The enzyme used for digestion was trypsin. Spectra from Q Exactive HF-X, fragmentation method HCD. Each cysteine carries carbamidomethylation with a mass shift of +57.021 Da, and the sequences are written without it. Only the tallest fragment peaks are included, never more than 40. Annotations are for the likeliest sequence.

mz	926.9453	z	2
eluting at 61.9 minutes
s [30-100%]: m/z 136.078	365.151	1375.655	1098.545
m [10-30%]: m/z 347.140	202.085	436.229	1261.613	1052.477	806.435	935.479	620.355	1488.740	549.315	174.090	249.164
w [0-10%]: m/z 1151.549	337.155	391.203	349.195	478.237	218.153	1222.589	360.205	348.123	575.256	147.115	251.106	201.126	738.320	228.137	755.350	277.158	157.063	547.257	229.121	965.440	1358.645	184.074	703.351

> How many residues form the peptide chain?
15 residues.

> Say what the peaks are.
  147.115 y1
  218.153 y2
  349.195 y3
  436.229 y4
  549.315 y5
  620.355 y6
  806.435 y7
  935.479 y8
  1098.545 y9
  1261.613 y10
  1375.655 y11
  1488.740 y12
  202.085 b2
  365.151 b3
  478.237 b4
  755.350 b6
  201.126 y2-NH3
  184.074 b2-H2O
  347.140 b3-H2O
  348.123 b3-NH3
  575.256 b5-NH3
  738.320 b6-NH3
  174.090 a2
  337.155 a3
  228.137 IN internal
  249.164 YI-CO internal
  251.106 SY internal
  277.158 YI internal
  391.203 YIN internal
  136.078 immonium Y

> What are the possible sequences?
NSYINYYEWALSMAK
Probability correct: 0.99
Not ruled out: none

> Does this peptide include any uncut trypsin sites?
Zero missed sites.

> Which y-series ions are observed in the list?
y1, y2, y3, y4, y5, y6, y7, y8, y9, y10, y11 and y12.